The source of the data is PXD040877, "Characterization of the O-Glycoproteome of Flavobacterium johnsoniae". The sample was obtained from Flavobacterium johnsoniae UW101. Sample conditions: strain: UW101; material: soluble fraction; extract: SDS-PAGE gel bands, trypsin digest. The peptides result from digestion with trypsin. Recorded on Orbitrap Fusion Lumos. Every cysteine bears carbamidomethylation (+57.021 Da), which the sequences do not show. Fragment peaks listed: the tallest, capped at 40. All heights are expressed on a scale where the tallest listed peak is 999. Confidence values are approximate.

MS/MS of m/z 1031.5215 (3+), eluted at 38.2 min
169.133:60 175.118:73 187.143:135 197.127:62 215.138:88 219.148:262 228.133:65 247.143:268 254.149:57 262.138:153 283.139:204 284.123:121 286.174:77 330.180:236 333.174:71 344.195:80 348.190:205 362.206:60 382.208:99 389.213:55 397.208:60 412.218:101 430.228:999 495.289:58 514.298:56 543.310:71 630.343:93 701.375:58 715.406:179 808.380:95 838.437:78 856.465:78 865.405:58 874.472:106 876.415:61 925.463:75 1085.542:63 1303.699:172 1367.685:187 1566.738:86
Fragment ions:
| m/z | ion |
|---|---|
| 262.138 | y2 |
| 333.174 | y3 |
| 430.228 | y4 |
| 543.310 | y5 |
| 630.343 | y6 |
| 701.375 | y7 |
| 838.437 | y8 |
| 1367.685 | y13 |
| 247.143 | b2 |
| 348.190 | b3 |
| 412.218 | y4-H2O |
| 1303.699 | y13-CH4SO |
| 330.180 | b3-H2O |
| 514.298 | b5-H2O |
| 219.148 | a2 |
| 187.143 | int(TL-CO) |
| 197.127 | int(TL-H2O) |
| 215.138 | int(TL) |
| 228.133 | int(LGG) |
| 284.123 | int(PAD) |
| 286.174 | int(TLA) |
| 344.195 | int(FTL-H2O) |
| 362.206 | int(FTL) |
| 397.208 | int(IPAD) |
Likeliest peptide: VFTLAESLGGVESLANHPALM[Oxidation]THASIPADK
Match confidence: 0.90
Modifications: oxidation on M21
Formula: C136H218N36O44S
Calculated monoisotopic mass: 3091.5648 Da
Precursor error: -7.2 ppm
Backbone bonds with an ion: 10 of 29
Source protein: Cystathionine gamma-lyase (Fjoh_0710, A5FM18)
Position in protein: 319-348
Order not shown by the fragments: V1-F2, L4-H17, P18-T22, D29-K30